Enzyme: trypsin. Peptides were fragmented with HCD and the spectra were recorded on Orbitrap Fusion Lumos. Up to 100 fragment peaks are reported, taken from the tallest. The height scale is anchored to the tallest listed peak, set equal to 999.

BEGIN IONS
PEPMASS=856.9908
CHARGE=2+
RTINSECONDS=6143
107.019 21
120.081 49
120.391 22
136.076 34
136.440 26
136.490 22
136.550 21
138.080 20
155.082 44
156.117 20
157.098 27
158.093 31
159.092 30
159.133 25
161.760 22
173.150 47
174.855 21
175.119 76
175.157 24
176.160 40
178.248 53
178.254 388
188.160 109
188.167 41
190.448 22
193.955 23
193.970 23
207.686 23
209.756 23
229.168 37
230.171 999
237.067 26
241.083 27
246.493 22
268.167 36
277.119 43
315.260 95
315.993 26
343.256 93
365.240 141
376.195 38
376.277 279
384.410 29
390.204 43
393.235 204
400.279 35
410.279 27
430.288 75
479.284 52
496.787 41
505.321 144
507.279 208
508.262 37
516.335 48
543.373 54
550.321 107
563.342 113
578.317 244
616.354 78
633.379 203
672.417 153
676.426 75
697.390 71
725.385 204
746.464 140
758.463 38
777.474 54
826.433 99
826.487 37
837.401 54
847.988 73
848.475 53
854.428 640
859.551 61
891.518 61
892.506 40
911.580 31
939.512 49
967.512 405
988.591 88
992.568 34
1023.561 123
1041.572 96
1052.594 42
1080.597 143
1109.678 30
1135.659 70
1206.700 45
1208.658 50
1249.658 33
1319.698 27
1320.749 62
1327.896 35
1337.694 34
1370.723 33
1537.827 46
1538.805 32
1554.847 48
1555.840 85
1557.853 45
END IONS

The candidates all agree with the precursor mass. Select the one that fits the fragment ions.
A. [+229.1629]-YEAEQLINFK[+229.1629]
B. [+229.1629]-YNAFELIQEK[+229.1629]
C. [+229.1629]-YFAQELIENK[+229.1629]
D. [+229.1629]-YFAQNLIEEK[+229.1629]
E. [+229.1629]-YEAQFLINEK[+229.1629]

Answer B: [+229.1629]-YNAFELIQEK[+229.1629].

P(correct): 99%
Labelled peaks:
120.081 imm F
136.076 imm Y
230.171 cleaved tag
277.119 FE internal
365.240 a1
376.277 y1
390.204 FEL internal
393.235 b1
479.284 a2
505.321 y2
507.279 b2
550.321 a3
578.317 b3
616.354 y3-NH3
633.379 y3
697.390 a4
725.385 b4
746.464 y4
826.433 a5
837.401 b5-NH3
847.988 parent-H2O 2+
848.475 parent-NH3 2+
854.428 b5
859.551 y5
939.512 a6
967.512 b6
988.591 y6
1080.597 b7
1135.659 y7
1206.700 y8
1208.658 b8
1319.698 b9-H2O
1320.749 y9
1337.694 b9